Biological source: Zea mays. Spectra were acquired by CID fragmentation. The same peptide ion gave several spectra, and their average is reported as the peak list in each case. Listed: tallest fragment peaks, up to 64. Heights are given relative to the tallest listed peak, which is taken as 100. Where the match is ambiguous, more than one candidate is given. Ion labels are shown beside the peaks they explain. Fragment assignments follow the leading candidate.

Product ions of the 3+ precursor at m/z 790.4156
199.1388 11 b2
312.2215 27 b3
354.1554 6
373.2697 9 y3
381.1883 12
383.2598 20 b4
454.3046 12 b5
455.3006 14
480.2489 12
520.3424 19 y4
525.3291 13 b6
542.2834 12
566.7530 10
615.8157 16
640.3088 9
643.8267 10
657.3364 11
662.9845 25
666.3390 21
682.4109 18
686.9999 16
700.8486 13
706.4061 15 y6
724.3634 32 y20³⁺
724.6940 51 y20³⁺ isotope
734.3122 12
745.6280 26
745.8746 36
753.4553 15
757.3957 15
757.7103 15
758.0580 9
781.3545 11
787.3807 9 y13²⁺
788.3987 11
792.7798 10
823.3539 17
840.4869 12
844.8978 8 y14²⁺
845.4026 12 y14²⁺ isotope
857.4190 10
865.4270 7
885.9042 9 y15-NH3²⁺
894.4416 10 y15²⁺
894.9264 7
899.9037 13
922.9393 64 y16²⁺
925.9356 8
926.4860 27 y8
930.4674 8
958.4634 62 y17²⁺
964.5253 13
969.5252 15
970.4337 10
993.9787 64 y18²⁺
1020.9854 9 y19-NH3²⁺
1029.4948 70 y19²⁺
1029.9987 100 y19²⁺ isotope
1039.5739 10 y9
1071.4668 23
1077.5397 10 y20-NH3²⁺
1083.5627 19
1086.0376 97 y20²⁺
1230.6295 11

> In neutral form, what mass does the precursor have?
2368.225 Da, obtained as 3 × (m/z − 1.00728).

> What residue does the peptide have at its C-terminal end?
That is lysine (K).

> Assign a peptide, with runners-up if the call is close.
VVLAAAGVDHEHMLGYADFLLK - 99%